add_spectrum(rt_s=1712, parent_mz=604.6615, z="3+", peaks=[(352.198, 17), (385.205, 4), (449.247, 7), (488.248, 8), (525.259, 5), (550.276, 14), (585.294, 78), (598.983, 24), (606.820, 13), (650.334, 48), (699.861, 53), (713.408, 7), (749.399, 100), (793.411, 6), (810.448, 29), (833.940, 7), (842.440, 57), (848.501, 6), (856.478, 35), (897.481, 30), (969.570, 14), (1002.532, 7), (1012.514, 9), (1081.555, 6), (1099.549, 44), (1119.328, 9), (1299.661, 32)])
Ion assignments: 449.247 -> y(8)(2+) | 488.248 -> y(4) | 550.276 -> y(10)(2+) | 585.294 -> y(5) | 598.983 -> parent-NH3(3+) | 606.820 -> y(11)(2+) | 650.334 -> y(12)(2+) | 699.861 -> y(13)(2+) | 713.408 -> y(6) | 749.399 -> y(14)(2+) | 793.411 -> y(7)-NH3 | 810.448 -> y(7) | 833.940 -> y(15)-NH3(2+) | 842.440 -> y(15)(2+) | 897.481 -> y(8) | 1002.532 -> b(9) | 1012.514 -> y(9) | 1081.555 -> b(10)-H2O | 1099.549 -> y(10) | 1299.661 -> y(12)
Best hit: KWVVSISDSPKPPSER (99%)
Elemental formula: C81H130N22O25
Error: +2.7 ppm
Bond coverage: 12 of 15
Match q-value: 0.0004
Observed mass: 1810.963 Da
Residues the ladder does not order: P13-R16

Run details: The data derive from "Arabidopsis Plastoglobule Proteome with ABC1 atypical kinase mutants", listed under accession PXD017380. The sample material stems from Arabidopsis thaliana. Sample conditions: strain: Col-0; time: 2.5 weeks growth; medium: soil, 16 hour photoperiod. The sample was digested using trypsin. Mass spectrometer: Q Exactive.